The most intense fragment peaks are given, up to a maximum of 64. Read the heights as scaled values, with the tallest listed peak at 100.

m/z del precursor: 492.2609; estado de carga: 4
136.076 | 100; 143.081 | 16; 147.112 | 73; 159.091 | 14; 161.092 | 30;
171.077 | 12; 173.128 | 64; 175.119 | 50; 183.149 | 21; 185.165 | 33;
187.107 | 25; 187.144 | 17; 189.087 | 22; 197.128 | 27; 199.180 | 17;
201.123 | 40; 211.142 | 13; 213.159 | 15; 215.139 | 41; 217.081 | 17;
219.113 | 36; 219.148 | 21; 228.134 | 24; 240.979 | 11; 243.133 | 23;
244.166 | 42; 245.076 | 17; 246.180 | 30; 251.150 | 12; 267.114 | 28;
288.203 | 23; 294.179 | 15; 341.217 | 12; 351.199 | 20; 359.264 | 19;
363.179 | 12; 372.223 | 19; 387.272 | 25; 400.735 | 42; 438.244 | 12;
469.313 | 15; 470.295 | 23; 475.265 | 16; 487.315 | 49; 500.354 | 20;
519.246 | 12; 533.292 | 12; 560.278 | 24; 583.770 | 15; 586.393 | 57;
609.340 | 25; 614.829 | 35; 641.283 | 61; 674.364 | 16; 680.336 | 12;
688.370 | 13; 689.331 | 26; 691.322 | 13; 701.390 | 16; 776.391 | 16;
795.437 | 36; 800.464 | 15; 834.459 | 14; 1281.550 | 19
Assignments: 147.112 = y(1) +K; 246.180 = y(2) +V; 359.264 = y(3) +I; 487.315 = y(4) +Q; 244.166 = y(4)^2; 586.393 = y(5) +V; 680.336 = b(6); 519.246 = b(9)^2 +LED; 583.770 = b(10)^2 +E; 1281.550 = b(11) +D; 641.283 = b(11)^2; 469.313 = y(4)-H2O; 470.295 = y(4)-NH3; 533.292 = b(5)-H2O; 776.391 = b(7)-NH3; 341.217 = internal VQI
Top hit: VGKEHELEDEDVVQIVK, secure
Modified residues: none
Monoisotopic mass: 1965.0055 Da
Mass error: +4.6 ppm
Species: Arabidopsis thaliana
Observed mass: 1965.014 Da

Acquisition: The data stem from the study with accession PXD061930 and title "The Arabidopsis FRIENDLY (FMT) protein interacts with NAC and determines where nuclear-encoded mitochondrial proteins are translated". The material is from Arabidopsis thaliana. The study asks which proteins are near the Arabidopsis FRIENDLY (FMT) protein during translation, using TurboID proximity labelling. Seedlings expressing Turbo-FMT or the Turbo-YFP control were labelled with biotin, with or without prior cycloheximide to block translation. Biotinylated proteins were purified and identified by LC-MS/MS. Recorded for this sample: material: seedlings; time: 8 days growth, 6 h biotin labelling; medium: liquid medium; extract: streptavidin-purified biotinylated proteins, on-bead trypsin digest. The proteins were cleaved with trypsin. The instrument was Q Exactive Plus.